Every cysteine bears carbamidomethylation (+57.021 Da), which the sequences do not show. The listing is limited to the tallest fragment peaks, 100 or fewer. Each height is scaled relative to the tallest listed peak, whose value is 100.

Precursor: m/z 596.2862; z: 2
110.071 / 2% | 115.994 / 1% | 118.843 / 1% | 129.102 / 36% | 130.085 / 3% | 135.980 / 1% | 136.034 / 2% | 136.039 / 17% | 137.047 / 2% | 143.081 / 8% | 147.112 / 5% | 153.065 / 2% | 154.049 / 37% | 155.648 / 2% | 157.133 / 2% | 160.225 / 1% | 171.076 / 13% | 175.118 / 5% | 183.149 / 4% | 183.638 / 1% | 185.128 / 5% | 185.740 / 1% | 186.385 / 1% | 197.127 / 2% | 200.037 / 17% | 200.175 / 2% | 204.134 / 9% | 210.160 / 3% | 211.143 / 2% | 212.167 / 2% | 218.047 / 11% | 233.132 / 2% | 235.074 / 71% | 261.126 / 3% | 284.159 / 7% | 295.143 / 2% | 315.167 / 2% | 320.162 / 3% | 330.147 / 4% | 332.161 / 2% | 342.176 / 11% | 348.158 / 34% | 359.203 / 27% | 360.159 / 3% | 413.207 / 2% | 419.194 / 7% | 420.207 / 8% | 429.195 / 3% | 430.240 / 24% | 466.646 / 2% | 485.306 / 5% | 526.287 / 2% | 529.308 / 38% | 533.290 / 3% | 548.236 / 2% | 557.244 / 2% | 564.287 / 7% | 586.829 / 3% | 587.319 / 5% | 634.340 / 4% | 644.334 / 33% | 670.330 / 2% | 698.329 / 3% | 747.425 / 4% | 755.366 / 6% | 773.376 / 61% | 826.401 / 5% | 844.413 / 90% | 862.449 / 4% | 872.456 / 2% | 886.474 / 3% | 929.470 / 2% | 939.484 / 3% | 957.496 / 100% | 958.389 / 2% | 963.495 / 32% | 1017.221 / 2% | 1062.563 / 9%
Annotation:
* 157.133 = int(LA-CO)
* 171.076 = b(2)-CH4SO
* 175.118 = y(1)
* 185.128 = int(LA)
* 233.132 = int(M(+15.99)L-CO)
* 235.074 = b(2)
* 261.126 = int(M(+15.99)L)
* 284.159 = b(3)-CH4SO
* 320.162 = a(3)
* 330.147 = b(3)-H2O
* 332.161 = int(M(+15.99)LA)
* 342.176 = y(3)-NH3
* 348.158 = b(3)
* 359.203 = y(3)
* 419.194 = b(4)
* 429.195 = int(LAED)
* 430.240 = y(4)
* 529.308 = y(5)
* 548.236 = b(5)
* 564.287 = p-CH4SO++
* 644.334 = y(6)
* 698.329 = b(7)-CH4SO
* 755.366 = y(7)-H2O
* 773.376 = y(7)
* 826.401 = y(8)-H2O
* 844.413 = y(8)
* 939.484 = y(9)-H2O
* 957.496 = y(9)
Proposed peptides:
1) SM(+15.99)LAEDVAPSR [high, 99%]
Modifications: oxidation on M2 | Formula: C48H82N14O19S | Monoisotopic mass: 1190.5601 Da | Error: -1.9 ppm | Matched intensity: 67% | Backbone bonds with an ion: 8 of 10 | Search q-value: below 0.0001 | Protein match: BatB-like protein (Fjoh_0720, A5FM12) | Residues: 100-110 | Taxon: Flavobacterium johnsoniae | Neutral mass: 1190.558 Da | Residues the ladder does not order: S1-M2, P9-S10

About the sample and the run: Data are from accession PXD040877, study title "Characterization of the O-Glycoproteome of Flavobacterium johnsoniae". The analysed material came from Flavobacterium johnsoniae UW101. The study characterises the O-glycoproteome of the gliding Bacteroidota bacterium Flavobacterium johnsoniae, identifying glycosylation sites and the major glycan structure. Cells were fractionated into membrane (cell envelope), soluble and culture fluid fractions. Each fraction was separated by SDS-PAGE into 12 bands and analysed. Recorded for this sample: strain: UW101; extract: SDS-PAGE gel bands, trypsin digest. enzyme=trypsin. Spectrometer: Orbitrap Fusion Lumos.